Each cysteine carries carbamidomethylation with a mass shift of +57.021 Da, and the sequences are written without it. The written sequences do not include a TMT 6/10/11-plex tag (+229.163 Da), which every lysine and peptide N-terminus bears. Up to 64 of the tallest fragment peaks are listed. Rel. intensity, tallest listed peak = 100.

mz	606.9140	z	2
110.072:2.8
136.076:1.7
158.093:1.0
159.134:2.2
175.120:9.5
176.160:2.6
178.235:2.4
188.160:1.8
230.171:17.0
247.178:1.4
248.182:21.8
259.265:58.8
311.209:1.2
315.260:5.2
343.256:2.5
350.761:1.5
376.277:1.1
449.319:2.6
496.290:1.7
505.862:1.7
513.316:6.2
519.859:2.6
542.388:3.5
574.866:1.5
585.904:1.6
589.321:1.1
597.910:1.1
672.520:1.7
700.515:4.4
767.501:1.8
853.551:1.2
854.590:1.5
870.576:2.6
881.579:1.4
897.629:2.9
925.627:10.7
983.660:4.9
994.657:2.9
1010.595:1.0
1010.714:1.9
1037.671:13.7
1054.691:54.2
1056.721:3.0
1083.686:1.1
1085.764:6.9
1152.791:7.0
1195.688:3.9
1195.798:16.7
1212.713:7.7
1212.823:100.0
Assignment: LKPGAIR
Confidence: 90%
Monoisotopic mass: 1211.8120 Da | Backbone bonds with an ion: 5 of 6 | From protein: Oxalate decarboxylase OxdC (oxdC, O34714)
Fragment ions: 175.120 y1; 513.316 y5; 870.576 y6; 343.256 b1; 700.515 b2; 854.590 b4; 925.627 b5; 519.859 b6²⁺; 158.093 y1-NH3; 496.290 y5-NH3; 853.551 y6-NH3; 315.260 a1; 672.520 a2; 897.629 a5; 597.910 precursor-H2O²⁺; 1212.823 precursor; 230.171 intact tag

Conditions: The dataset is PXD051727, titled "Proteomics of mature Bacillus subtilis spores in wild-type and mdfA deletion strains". In terms of species, the sample is from Bacillus subtilis PY79. The sample: strain: PY79; material: mature spores; extract: high pH reversed-phase peptide fraction; fraction: 8. The digesting enzyme was trypsin. Measured on Orbitrap Fusion.